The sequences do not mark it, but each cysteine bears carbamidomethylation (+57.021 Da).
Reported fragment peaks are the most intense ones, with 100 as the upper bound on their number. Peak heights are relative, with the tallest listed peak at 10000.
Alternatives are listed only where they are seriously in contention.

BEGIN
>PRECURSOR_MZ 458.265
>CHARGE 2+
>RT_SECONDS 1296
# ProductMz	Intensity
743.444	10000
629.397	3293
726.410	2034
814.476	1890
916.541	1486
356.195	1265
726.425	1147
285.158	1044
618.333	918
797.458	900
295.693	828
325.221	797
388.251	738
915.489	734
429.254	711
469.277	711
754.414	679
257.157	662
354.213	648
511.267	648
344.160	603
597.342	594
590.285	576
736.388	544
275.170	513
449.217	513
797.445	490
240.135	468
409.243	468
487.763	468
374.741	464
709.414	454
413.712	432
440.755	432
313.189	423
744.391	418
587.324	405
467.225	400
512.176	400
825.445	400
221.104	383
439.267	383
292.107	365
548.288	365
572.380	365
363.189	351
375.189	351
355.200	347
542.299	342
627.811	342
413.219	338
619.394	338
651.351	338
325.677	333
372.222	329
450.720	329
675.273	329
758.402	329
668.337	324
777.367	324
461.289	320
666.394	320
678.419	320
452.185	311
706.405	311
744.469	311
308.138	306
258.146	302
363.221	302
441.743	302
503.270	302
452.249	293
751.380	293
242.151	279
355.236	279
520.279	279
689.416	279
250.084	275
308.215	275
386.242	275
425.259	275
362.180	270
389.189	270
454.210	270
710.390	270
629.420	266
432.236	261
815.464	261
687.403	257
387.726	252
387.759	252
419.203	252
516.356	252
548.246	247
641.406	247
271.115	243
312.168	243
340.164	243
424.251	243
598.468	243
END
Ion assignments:
275.17 → y(2) +QK
388.25 → y(3) +I
572.38 → y(5) +IA
629.40 → y(6) +G
743.44 → y(7) +N
372.22 → y(7)^2
814.48 → y(8) +A
344.16 → b(4)
258.15 → y(2)-NH3
726.41 → y(7)-NH3
797.46 → y(8)-NH3
242.15 → GIA internal
313.19 → AIQ internal
355.24 → GIAI internal
Candidate sequences:
1. TANGIAIQK	firm
Modified residues: none
Explained intensity: 37%
Neutral mass: 914.515 Da
Residues the ladder does not order: I5-A6, Q8-K9

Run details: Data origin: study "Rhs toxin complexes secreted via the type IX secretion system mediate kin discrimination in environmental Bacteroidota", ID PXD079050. The analysed material came from Chryseobacterium nematophagum. Recorded for this sample: material: culture supernatant (secreted proteins); genotype: wild type; time: overnight culture; extract: TCA precipitation. The protein sample was treated with trypsin for digestion. The instrument used was timsTOF HT.